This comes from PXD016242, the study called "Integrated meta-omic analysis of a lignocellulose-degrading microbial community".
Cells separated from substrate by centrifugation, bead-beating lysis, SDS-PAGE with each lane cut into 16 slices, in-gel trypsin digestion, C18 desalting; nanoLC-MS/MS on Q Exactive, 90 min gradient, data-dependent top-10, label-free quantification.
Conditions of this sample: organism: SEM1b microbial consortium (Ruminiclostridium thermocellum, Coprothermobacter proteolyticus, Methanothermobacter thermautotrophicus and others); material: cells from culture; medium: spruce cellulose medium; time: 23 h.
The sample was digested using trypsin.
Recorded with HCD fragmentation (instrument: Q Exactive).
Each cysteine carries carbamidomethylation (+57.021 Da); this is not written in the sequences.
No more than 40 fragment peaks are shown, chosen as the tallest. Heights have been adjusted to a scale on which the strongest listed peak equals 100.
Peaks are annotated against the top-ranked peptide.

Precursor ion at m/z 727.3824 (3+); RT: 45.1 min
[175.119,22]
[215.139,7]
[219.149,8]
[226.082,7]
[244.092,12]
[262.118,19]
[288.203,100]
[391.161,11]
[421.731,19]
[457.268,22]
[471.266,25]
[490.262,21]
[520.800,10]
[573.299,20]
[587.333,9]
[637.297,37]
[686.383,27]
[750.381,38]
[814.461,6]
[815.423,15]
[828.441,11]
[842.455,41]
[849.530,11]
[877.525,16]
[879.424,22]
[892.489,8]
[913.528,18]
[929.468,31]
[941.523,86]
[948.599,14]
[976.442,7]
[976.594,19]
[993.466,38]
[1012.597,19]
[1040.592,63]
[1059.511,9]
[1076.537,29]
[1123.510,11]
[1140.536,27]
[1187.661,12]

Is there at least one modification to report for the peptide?
Yes, it is modified: oxidation on M3 and oxidation on M15.

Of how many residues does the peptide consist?
The peptide is 19 residues long.

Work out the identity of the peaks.
175.119: y1 +R | 288.203: y2 +I | 490.262: y4 +SD | 637.297: y5 +M(ox) | 750.381: y6 +L | 879.424: y7 +E | 993.466: y8 +N | 1140.536: y9 +F | 587.333: b5 | 842.455: b8 +PSA | 421.731: b8(2+) | 941.523: b9 +V | 471.266: b9(2+) | 1040.592: b10 +V | 520.800: b10(2+) | 1187.661: b11 +F | 573.299: y5-CH4SO | 686.383: y6-CH4SO | 815.423: y7-CH4SO | 929.468: y8-CH4SO | 976.442: y8-NH3 | 1076.537: y9-CH4SO | 1123.510: y9-NH3 | 877.525: b9-CH4SO | 976.594: b10-CH4SO | 814.461: a8 | 913.528: a9 | 1012.597: a10 | 226.082: internal-NE-H2O | 244.092: internal-NE | 262.118: internal-FN | 391.161: internal-FNE

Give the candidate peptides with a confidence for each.
1. LGM(ox)LRPSAVVFNELM(ox)SDIR - very strong

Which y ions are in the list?
y1, y2, y4, y5, y6, y7, y8 and y9.

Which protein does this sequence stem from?
Methyl-accepting chemotaxis sensory transducer (Cthe_3156, A3DK72, Acetivibrio thermocellus), residues 88 to 106.

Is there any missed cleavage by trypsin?
No missed cleavages.